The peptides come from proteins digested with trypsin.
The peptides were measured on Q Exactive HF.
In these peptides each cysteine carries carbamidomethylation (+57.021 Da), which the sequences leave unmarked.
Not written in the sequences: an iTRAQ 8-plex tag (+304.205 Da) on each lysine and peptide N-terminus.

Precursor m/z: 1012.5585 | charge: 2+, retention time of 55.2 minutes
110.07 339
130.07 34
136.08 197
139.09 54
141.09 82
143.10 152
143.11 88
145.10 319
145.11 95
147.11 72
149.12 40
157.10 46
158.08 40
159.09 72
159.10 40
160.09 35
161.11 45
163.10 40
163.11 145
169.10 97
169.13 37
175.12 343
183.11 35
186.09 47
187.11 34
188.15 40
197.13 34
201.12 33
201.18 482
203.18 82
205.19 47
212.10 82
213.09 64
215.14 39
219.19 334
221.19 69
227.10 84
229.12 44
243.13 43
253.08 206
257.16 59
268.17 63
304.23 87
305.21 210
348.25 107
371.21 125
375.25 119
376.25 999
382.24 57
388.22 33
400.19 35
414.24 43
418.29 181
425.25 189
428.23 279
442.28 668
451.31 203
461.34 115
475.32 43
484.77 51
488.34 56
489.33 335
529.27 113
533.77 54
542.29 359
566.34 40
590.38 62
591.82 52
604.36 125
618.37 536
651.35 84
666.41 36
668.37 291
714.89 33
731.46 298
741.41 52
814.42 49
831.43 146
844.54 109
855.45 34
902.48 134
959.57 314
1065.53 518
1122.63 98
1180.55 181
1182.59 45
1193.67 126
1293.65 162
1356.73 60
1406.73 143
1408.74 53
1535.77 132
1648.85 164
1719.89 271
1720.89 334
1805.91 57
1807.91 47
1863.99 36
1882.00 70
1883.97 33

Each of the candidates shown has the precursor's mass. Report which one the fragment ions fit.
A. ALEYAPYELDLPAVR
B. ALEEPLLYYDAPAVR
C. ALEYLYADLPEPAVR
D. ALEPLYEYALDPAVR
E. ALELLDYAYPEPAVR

E, which is ALELLDYAYPEPAVR. The counts of b and y ions that match are 8 for A, 8 for B, 10 for C, 9 for D and 20 for E.

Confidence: confident, 99%
Annotated peaks: 376.25 b1, 442.28 y4, 618.37 b3, 1065.53 y9, 175.12 y1, 489.33 b2, 959.57 b6, 731.46 b4, 668.37 y6, 136.08 immonium Y, 425.25 y4-NH3, 1180.55 y10, 1648.85 y14, 1293.65 y11, 831.43 y7, 1406.73 y12, 902.48 y8, 1535.77 y13, 1193.67 b8, 461.34 a2, 844.54 b5, 348.25 a1, 1122.63 b7, 169.10 internal PA, 651.35 y6-NH3, 227.10 internal PE, 268.17 internal PAV, 590.38 a3, 1356.73 b9, 257.16 y2-NH3, 229.12 internal LD, 243.13 internal LE, 215.14 internal LE-CO, 201.12 internal LD-CO